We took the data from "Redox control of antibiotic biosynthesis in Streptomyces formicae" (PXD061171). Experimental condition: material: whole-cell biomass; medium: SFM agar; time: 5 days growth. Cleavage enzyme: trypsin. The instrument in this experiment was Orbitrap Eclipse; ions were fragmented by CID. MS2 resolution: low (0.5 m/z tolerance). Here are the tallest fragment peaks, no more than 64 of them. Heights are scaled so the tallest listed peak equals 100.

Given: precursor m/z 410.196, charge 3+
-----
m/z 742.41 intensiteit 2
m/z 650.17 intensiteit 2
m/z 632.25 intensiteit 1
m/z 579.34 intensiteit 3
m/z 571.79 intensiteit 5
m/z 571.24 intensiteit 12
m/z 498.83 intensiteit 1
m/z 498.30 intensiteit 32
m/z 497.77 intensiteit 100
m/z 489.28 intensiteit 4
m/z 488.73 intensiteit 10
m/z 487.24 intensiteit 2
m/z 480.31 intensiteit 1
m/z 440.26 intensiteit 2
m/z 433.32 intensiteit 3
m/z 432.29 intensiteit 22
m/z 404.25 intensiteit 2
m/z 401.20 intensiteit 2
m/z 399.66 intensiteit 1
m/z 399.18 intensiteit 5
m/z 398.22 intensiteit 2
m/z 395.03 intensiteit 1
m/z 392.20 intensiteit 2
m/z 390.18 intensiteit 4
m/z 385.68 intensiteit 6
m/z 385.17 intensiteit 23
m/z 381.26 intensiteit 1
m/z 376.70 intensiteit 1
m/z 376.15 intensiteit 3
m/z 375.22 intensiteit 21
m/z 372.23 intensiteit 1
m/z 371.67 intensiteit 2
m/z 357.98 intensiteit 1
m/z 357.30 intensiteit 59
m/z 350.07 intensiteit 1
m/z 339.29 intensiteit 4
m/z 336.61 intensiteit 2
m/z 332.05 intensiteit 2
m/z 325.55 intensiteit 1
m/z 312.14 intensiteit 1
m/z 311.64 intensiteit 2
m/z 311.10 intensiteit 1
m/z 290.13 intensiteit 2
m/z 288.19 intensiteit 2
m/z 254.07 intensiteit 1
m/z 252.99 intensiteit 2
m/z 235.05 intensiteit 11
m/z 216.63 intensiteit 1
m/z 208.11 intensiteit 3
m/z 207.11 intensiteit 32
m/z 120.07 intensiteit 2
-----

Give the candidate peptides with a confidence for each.
SFDHYFGSLR
Confidence: 99%

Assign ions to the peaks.
y8^2+ = 497.77 | a2 = 207.11 | y4 = 432.29 | y3 = 375.22 | y9^2+ = 571.24 | b2 = 235.05 | y8-18^2+ = 488.73 | b6^2+ = 399.18 | b6-18^2+ = 390.18 | y4 iso1 = 433.32 | y5 = 579.34 | y3 iso1 = 376.15 | b4 = 487.24 | y2 = 288.19 | y7^2+ = 440.26 | precursor-18^3+ = 404.25 | y6 = 742.41